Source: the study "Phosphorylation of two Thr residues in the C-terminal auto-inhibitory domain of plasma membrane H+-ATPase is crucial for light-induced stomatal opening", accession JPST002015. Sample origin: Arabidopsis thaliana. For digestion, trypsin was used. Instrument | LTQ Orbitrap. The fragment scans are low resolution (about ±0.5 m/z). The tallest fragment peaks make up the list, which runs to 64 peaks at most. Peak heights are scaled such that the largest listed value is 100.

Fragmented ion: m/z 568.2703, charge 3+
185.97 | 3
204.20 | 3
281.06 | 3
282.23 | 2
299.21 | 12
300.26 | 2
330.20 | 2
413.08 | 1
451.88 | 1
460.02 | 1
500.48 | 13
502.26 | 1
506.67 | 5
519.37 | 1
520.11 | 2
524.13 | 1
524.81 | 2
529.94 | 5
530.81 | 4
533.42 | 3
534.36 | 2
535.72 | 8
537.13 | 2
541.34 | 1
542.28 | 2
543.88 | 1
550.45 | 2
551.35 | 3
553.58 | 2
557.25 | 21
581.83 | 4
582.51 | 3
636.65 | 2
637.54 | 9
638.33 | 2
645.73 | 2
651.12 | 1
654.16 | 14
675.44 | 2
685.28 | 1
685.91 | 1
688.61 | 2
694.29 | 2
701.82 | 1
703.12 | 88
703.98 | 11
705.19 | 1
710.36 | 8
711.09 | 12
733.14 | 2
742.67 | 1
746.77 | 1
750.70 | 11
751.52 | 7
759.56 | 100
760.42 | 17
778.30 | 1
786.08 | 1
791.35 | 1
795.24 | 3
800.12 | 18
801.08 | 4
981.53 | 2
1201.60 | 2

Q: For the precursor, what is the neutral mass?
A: Using (m/z − 1.00728) × 3, the mass is 1701.789 Da.

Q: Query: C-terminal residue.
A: Lysine, K.

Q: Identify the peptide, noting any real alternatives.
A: {"NALNQYPRFS(+79.97)LDGK": "high", "NALNQY(+79.97)PRFSLDGK": "very low"}
These differ only in where the modification sits.

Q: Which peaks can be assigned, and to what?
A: 204.20: y2+; 281.06: b3-H2O+; 299.21: b3+; 500.48: y8++ or y12-H2O+++; 506.67: y12+++; 535.72: prec-H3PO4+++; 581.83: y9++; 645.73: y10++; 654.16: y11-H3PO4++; 703.12: y11++; 710.36: y12-H3PO4++; 759.56: y12++; 795.24: y13++

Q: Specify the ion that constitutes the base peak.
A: m/z 759.56 is identified as y12++, representing the last 12 residues (LNQYPRFSLDGK), charge 2+.

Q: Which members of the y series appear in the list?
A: y2, y9, y10, y11, y12 and y13.

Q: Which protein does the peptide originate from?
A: DUF3741 domain-containing protein (At4g26415, A0A1P8B4J0), residues 129 to 142; it is shared, with other genes numbering 1.

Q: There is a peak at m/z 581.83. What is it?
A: It is y9++ at m/z 581.83: the last 9 residues (YPRFSLDGK), charge 2+.